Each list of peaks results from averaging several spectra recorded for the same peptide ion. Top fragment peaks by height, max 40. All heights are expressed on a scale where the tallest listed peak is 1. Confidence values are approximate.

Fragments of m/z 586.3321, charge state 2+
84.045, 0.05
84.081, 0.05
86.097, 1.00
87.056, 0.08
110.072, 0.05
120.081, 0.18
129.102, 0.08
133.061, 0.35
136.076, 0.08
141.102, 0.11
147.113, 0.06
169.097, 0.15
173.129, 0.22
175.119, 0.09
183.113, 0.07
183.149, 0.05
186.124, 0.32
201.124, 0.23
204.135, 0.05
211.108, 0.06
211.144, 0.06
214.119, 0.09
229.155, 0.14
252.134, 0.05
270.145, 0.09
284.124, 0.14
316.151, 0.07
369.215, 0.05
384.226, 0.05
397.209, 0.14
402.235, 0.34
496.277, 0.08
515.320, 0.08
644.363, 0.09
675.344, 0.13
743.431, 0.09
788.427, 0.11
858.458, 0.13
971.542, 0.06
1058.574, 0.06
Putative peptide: LSLDVELPTGK (prob. 0.99)
Modifications: none; Cleavages seen: 9 of 10
Peaks accounted for: 84.045 = Imm-E-H2O, 84.081 = Imm-K-NH3, 86.097 = Imm-L/I, 129.102 = y1-H2O+, 147.113 = y1+, 173.129 = a2+, 183.113 = b2-H2O+, 183.149 = int(LP-CO), 186.124 = y2-H2O+, 201.124 = b2+, 204.135 = y2+, 211.144 = int(LP), 316.151 = int(SLD), 369.215 = int(LPTG), 384.226 = y4-H2O+, 402.235 = y4+, 515.320 = y5+, 644.363 = y6+, 743.431 = y7+, 858.458 = y8+, 971.542 = y9+, 1058.574 = y10+

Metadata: The sample was prepared from Escherichia coli. Fragmentation used: HCD.